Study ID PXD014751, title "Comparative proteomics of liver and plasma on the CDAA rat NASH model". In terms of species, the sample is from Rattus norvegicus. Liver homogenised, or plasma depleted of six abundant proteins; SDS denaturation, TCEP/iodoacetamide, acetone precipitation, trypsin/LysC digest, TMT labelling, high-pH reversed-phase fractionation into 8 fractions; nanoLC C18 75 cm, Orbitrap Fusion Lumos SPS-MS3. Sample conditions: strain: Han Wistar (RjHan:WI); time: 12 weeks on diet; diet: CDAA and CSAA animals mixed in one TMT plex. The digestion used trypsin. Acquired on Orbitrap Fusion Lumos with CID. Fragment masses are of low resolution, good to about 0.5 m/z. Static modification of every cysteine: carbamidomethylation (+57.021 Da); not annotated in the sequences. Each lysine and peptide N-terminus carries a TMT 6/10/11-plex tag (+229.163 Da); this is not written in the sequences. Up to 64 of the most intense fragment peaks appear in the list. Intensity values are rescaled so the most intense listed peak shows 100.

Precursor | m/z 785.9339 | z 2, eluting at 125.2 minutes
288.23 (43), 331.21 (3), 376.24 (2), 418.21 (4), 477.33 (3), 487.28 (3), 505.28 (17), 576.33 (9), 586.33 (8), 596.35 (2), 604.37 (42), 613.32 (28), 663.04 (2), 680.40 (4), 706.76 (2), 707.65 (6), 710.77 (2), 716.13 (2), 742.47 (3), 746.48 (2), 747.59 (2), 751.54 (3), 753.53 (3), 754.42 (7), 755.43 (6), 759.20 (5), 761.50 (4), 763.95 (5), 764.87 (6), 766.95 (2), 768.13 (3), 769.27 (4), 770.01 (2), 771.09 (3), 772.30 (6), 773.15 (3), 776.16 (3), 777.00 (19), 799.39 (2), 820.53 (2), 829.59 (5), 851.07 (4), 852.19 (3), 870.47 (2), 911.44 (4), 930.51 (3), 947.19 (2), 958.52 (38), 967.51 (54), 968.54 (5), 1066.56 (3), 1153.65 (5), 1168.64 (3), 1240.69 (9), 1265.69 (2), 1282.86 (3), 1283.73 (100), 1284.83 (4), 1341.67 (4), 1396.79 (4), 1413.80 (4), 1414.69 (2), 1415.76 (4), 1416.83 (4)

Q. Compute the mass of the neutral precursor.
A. Applying (m/z − 1.00728) × 2 yields 1569.853 Da.

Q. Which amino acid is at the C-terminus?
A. Arginine, written R.

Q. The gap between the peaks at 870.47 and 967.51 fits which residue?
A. They sit 97.04 apart, and that matches proline (P) (residue mass 97.05).

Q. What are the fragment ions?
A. 1283.73: b11, 967.51: y9, 288.23: y2, 604.37: b4, 958.52: b8, 613.32: y5, 777.00: parent-H2O²⁺, 505.28: b3, 1240.69: y12, 576.33: a4, 586.33: b4-H2O, 754.42: b6-H2O, 1153.65: y11, 829.59: b7, 968.54: y9 13C, 1396.79: b12, 1284.83: b11 13C, 418.21: b2, 487.28: b3-H2O, 1066.56: y10, 477.33: a3, 930.51: a8, 742.47: y6, 1168.64: b10, 331.21: b1, 799.39: y7, 1265.69: b11-H2O, 596.35: y5-NH3, 870.47: y8

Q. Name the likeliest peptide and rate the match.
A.
- TSSVPAGEPLDIR [confident]